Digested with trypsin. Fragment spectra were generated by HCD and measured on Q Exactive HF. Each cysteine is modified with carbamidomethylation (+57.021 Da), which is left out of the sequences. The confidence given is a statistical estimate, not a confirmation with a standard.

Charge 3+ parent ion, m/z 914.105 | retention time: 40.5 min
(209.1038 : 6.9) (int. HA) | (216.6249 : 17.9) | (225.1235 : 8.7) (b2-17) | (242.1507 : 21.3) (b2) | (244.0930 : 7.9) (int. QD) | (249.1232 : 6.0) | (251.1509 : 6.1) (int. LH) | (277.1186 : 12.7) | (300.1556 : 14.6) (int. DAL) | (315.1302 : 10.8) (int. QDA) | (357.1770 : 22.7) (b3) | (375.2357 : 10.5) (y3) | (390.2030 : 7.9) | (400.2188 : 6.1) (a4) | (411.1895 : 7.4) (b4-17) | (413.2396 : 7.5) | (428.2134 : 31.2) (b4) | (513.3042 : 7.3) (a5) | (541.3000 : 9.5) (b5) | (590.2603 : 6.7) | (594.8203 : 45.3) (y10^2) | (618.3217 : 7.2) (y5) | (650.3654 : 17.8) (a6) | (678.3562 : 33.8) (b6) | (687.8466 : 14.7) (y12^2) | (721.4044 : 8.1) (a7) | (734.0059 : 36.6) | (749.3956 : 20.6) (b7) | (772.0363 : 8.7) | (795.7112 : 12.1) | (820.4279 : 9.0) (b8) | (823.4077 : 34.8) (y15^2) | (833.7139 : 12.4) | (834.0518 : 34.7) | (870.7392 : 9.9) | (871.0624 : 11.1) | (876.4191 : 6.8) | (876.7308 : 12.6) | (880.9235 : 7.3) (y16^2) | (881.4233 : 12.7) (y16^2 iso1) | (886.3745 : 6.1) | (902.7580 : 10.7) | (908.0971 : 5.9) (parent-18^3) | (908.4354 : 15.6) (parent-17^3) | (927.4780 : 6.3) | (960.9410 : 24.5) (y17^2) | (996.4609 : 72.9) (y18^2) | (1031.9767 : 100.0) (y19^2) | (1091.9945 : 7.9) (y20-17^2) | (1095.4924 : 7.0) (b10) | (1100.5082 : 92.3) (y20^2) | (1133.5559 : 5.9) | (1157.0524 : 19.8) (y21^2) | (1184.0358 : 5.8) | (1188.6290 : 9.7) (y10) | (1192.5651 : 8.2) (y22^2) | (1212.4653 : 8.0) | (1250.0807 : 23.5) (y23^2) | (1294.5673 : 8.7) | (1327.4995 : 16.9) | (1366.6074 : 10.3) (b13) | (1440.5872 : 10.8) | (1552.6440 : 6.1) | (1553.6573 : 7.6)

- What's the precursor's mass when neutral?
  2739.293 Da, calculated as (m/z − 1.00728) × 3.

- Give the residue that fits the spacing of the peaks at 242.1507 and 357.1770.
  They sit 115.0263 apart, and that matches aspartate (D) (residue mass 115.0269).

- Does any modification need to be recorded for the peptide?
  No modifications to list.

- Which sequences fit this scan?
  LQDALHAACDAAEADALRTENESLR
Estimated confidence: 0.99

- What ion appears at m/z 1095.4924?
  m/z 1095.4924 corresponds to b10, i.e. the first 10 residues (LQDALHAACD), charge 1+.

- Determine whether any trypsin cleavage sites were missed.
  The peptide has 1, after R18.

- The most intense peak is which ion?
  The ion observed at m/z 1031.9767 is y19^2. It represents the last 19 residues (AACDAAEADALRTENESLR), charge 2+.